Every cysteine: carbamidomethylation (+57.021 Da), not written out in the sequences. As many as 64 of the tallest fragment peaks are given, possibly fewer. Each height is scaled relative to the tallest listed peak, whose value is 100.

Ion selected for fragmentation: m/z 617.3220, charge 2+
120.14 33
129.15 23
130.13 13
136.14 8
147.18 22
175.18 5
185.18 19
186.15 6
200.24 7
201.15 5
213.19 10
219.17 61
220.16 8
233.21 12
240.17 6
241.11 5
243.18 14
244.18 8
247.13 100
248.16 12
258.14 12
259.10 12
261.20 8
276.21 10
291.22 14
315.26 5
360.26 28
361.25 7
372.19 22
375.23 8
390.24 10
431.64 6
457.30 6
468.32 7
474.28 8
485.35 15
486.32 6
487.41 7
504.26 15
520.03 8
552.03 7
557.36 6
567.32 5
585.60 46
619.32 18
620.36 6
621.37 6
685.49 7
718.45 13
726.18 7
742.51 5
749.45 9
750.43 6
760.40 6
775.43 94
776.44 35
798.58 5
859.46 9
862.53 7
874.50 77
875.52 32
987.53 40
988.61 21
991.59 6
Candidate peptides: {"[+42.0106]-AEELKM[+15.9949]VVEK": "highly likely, 90%"}
Modifications: acetylation on the N-terminus and oxidation on M6
Monoisotopic mass: 1232.6322 Da
Share of listed intensity explained: 19%
Cleavages seen: 8 of 9
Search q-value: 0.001
Organism: Exaiptasia diaphana
Order not shown by the fragments: A1-E2
Fragment assignments: 147.18 y1, 276.21 y2, 375.23 y3, 474.28 y4, 621.37 y5, 749.45 y6, 862.53 y7, 991.59 y8, 243.18 b2, 372.19 b3, 485.35 b4, 760.40 b6, 859.46 b7, 129.15 y1-H2O, 258.14 y2-H2O, 259.10 y2-NH3, 742.51 b6-H2O, 486.32 b4 iso1, 750.43 y6 iso1

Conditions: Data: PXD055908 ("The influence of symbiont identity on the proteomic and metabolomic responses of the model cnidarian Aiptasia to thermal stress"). The sample was prepared from Exaiptasia diaphana. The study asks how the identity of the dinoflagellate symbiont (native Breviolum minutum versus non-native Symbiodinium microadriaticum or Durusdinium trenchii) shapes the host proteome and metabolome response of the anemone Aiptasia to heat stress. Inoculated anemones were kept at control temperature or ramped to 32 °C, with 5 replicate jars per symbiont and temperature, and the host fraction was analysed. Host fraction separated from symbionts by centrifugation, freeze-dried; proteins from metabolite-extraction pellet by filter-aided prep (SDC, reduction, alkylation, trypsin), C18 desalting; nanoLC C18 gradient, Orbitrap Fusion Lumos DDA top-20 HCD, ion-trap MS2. Proteins were subjected to digestion with trypsin. Acquired on Orbitrap Fusion Lumos with HCD. Fragment m/z values are accurate only to about 0.5.